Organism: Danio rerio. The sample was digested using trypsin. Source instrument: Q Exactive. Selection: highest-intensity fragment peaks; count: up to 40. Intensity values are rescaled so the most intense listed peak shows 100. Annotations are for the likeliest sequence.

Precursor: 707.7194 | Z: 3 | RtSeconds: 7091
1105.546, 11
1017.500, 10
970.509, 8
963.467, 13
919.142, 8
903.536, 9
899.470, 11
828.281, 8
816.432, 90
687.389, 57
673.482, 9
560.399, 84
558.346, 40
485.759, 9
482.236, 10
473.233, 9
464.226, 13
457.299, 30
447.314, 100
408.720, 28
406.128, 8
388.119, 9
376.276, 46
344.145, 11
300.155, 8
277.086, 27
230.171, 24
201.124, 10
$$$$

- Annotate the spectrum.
  y1+ (376.28), y2+ (447.31), y3+ (560.40), y4+ (673.48), y6+ (903.54), b2+ (457.30), b3+ (558.35), b4+ (687.39), b5+ (816.43), b6+ (963.47), b8+ (1105.55), b6-CH4SO+ (899.47), b7-CH4SO+ (970.51), int(EM(ox)) (277.09), int(ALD) (300.16), int(LDD) (344.15), int(EEM(ox)-H2O) (388.12), int(EEM(ox)) (406.13), intact tag (230.17)

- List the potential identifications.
  (tmt)-NLTEEM(ox)AALDDIIAK(tmt) (prob. 0.99)

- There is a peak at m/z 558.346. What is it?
  Peak m/z 558.346 -> b3+: the first 3 residues (NLT), charge 1+.